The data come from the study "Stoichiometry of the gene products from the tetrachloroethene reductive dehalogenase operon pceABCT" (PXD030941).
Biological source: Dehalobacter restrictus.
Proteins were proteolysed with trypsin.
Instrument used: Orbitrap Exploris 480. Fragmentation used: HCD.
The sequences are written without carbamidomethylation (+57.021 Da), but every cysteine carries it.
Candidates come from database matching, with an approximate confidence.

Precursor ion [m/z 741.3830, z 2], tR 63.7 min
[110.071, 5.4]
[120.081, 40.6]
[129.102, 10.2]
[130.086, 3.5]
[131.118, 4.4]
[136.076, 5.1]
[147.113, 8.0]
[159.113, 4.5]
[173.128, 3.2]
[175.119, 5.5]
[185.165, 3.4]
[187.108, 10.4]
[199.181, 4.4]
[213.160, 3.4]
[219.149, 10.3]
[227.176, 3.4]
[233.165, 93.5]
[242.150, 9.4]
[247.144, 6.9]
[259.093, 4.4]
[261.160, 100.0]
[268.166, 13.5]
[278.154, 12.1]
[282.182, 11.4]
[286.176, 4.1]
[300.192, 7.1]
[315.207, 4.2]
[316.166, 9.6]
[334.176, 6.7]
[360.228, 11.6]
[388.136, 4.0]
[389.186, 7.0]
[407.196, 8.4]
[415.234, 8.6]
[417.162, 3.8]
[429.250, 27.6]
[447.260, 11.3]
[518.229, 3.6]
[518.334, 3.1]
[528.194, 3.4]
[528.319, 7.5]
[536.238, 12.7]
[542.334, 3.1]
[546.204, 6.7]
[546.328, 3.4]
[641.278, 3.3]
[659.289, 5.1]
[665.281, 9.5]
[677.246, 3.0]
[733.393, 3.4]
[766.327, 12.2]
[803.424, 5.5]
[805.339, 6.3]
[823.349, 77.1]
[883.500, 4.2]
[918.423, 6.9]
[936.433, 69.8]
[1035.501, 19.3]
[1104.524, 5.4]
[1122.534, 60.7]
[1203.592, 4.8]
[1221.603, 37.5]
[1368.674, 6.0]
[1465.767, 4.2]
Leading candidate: IFVSVLGTEEEMK, very strong
Chemical formula: C66H108N14O22S
Share of listed intensity explained: 89%
From protein: Ribosome-binding factor A (rbfA, A0A857DHW8)
Position in protein: 49-61
Taxon: Dehalobacter restrictus
Residues whose order the peaks leave open: none
Marked peaks:
120.081  F immonium
129.102  y1-H2O
130.086  y1-NH3
147.113  y1
159.113  int. VS-CO
185.165  int. VL-CO
187.108  int. VS
213.160  int. VL
219.149  int. FV-CO
233.165  a2
247.144  int. FV
259.093  int. EE
261.160  b2
268.166  int. VSV-H2O
278.154  y2
282.182  int. SVL-H2O
286.176  int. VSV
300.192  int. SVL
316.166  int. FVS-H2O
334.176  int. FVS
360.228  b3
388.136  int. EEE
389.186  y3-H2O
407.196  y3
417.162  int. GTEE
429.250  b4-H2O
447.260  b4
518.229  y4-H2O
518.334  a5
528.319  b5-H2O
536.238  y4
546.328  b5
665.281  y5
766.327  y6
805.339  y7-H2O
823.349  y7
918.423  y8-H2O
936.433  y8
1035.501  y9
1104.524  y10-H2O
1122.534  y10
1203.592  y11-H2O
1221.603  y11
1368.674  y12